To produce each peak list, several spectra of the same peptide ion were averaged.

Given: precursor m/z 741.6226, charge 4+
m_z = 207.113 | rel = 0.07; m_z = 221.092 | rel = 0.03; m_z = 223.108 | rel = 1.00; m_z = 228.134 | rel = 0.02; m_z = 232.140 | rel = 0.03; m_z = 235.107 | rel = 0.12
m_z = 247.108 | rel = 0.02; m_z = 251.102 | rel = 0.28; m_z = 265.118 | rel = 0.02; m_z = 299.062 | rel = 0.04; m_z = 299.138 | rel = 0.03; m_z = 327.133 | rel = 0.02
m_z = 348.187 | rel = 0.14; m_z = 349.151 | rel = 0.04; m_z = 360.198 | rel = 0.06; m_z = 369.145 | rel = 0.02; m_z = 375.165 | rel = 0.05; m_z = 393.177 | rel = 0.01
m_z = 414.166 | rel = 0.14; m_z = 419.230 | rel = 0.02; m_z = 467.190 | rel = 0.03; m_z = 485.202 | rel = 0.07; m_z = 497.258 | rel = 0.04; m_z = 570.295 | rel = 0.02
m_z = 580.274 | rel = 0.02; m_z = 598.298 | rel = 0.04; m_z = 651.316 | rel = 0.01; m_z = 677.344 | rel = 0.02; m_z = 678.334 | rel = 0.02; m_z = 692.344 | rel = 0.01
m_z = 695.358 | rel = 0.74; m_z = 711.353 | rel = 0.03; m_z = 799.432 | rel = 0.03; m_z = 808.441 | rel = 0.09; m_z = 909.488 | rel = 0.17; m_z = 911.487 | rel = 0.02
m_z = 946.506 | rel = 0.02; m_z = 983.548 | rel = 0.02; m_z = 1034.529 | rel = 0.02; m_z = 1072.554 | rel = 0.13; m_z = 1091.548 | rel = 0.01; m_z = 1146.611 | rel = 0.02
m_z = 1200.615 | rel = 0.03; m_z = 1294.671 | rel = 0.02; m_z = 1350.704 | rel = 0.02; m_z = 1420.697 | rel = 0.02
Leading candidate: SYYALAESVKNIFGYQYTIPTHQGRG, probability 0.60
What each peak is:
232.140	y2
1420.697	y12
251.102	b2
414.166	b3
485.202	b4
467.190	b4-18
580.274	b5-18
651.316	b6-18
223.108	a2
207.113	YA-28 internal
221.092	GY internal
228.134	NI internal
235.107	YA internal
247.108	YT-18 internal
265.118	YT internal
299.138	YY-28 internal
327.133	YY internal
348.187	YAL internal
349.151	GYQ internal
375.165	QYT-18 internal
393.177	QYT internal
419.230	YALA internal
677.344	PTHQGR internal

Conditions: Derived from Escherichia coli. The spectra were recorded with HCD fragmentation.